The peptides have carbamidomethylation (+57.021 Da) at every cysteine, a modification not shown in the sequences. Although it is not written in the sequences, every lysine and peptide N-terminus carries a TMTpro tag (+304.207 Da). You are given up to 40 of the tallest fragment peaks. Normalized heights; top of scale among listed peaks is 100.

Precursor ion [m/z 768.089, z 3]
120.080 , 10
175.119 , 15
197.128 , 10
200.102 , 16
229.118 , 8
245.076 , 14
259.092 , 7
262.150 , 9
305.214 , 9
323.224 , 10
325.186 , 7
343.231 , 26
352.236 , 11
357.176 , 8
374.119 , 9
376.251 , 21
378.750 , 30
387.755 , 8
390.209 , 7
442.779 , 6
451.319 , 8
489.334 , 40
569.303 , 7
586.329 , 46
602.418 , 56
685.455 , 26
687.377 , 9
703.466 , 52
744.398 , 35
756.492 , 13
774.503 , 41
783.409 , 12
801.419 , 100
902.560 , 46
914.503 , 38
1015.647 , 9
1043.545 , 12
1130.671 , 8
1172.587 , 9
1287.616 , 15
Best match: AILTAQLDEELGGTPVQSR (99%)
Modified residues: only the fixed ones
Molecular formula: C93[13C]7H169N25[15N]2O34
Explained intensity: 87%
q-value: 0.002
Protein: Gelsolin (GSN, P06396)
Measured neutral mass: 2301.245 Da
Peptide ends: one end was not made by the enzyme
Interpreted peaks:
120.080 , 10 unassigned
175.119 , 15 y1+
197.128 , 10 int. PV
200.102 , 16 int. AQ
229.118 , 8 int. LD
245.076 , 14 int. DE
259.092 , 7 int. EE
262.150 , 9 y2+
305.214 , 9 cleaved tag
323.224 , 10 unassigned
325.186 , 7 int. PVQ
343.231 , 26 unassigned
352.236 , 11 unassigned
357.176 , 8 int. QLD
374.119 , 9 int. DEE
376.251 , 21 b1+
378.750 , 30 unassigned
387.755 , 8 unassigned
390.209 , 7 y3+
442.779 , 6 unassigned
451.319 , 8 unassigned
489.334 , 40 b2+
569.303 , 7 y5-NH3+
586.329 , 46 y5+
602.418 , 56 b3+
685.455 , 26 b4-H2O+
687.377 , 9 y6+
703.466 , 52 b4+
744.398 , 35 y7+
756.492 , 13 b5-H2O+
774.503 , 41 b5+
783.409 , 12 y8-H2O+
801.419 , 100 y8+
902.560 , 46 b6+
914.503 , 38 y9+
1015.647 , 9 b7+
1043.545 , 12 y10+
1130.671 , 8 b8+
1172.587 , 9 y11+
1287.616 , 15 y12+

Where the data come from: The origin of the sample is Homo sapiens. Proteins were proteolysed with trypsin. Precursors were fragmented using HCD; instrument: Orbitrap Exploris 480.